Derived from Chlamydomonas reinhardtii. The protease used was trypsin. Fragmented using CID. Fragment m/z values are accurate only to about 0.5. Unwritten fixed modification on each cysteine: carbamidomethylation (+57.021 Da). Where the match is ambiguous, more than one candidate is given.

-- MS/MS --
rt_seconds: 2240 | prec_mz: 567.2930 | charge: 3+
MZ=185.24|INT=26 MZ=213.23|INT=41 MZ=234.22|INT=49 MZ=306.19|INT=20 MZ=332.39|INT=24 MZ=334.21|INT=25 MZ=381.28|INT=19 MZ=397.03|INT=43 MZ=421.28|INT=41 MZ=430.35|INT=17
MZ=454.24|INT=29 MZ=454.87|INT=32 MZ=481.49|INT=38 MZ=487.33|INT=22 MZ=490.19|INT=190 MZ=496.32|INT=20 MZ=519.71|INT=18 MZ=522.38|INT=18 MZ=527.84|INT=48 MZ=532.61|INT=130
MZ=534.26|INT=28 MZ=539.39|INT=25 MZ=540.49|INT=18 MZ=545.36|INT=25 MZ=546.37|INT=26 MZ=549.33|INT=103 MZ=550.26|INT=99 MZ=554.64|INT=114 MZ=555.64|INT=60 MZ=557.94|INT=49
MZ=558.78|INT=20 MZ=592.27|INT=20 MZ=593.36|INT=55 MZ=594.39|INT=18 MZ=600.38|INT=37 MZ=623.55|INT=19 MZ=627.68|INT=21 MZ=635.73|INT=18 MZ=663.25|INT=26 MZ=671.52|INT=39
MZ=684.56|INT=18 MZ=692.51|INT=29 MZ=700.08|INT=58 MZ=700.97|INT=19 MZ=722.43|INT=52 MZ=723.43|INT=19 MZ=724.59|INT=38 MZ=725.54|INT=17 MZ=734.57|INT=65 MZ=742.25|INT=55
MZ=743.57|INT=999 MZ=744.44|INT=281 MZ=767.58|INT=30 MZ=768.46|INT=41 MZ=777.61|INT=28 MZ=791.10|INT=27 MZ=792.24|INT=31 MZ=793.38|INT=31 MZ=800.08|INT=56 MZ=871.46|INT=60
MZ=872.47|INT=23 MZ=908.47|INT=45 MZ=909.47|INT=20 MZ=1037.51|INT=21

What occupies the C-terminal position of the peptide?
The residue is lysine (K).

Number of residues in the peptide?
Number of residues: 15.

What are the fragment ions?
y5	593.36
y6 +E	722.43
y7 +A	793.38
y8 +D	908.47
y9 +E	1037.51
b5	592.27
b6 +A	663.25
b8^2+ +ED	454.24
b9^2+ +A	490.19
b12^2+ +EYI	692.51
b14^2+ +VA	777.61
b10^2+ or y10^2+	554.64
y5 isotope	594.39
y6 isotope	723.43
y8 isotope	909.47

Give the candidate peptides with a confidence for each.
LHLNNAEDAEYIVAK, near certain, 99%

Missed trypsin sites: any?
Zero.

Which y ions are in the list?
y5, y6, y7, y8 and y9.